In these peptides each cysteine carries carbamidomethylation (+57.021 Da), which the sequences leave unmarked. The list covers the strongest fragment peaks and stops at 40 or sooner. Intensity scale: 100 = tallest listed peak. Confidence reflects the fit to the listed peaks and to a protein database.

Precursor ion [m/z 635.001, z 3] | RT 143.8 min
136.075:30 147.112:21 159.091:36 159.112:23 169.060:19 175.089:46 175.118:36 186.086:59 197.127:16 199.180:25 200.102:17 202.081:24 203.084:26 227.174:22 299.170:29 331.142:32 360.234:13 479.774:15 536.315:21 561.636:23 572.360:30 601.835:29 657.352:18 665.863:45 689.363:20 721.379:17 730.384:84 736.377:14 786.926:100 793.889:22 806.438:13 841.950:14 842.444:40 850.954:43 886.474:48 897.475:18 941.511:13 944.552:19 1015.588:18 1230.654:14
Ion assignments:
a2+ 175.089
y1+ 175.118
int AQ 200.102
b2+ 203.084
b3+ 331.142
y8++ 479.774
y9++ 536.315
y4+ 572.360
y10++ 601.835
y11-NH3++ 657.352
y11++ 665.863
y12-H2O++ 721.379
y12++ 730.384
y13++ 786.926
y14-H2O++ 841.950
y14-NH3++ 842.444
y14++ 850.954
y15++ 886.474
y8-NH3+ 941.511
Top hit: MAQLEQMLSALDQLRR
Confidence: 99%
Monoisotopic mass: 1901.9815 Da
Share of listed intensity explained: 59%
Backbone bonds with an ion: 10 of 15
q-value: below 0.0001
Residues the ladder does not order: S9-D12, Q13-R15

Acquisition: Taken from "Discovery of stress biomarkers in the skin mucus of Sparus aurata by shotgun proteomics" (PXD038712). Organism of origin: Sparus aurata. Conditions of this sample: material: skin mucus; treatment: hypoxia. The proteins had been digested by trypsin. Spectra from Q Exactive.